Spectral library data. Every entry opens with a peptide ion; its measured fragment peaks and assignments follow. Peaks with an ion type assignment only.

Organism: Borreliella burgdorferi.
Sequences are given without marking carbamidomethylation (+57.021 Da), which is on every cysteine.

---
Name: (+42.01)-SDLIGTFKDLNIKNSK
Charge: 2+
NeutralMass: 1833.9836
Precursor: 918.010
masses: [120.081, 129.102, 234.145, 331.162, 348.188, 476.283, 703.411, 816.496, 931.522, 1059.616, 1206.686, 1347.740, 1364.755, 1477.843]
heights: [16, 71, 22, 88, 63, 34, 19, 25, 34, 24, 27, 28, 100, 19]
label: ["Imm-F", "y1-H2O+", "y2+", "y3-NH3+", "y3+", "y4+", "y6+", "y7+", "y8+", "y9+", "y10+", "y12-NH3+", "y12+", "y13+"]
Confidence: strong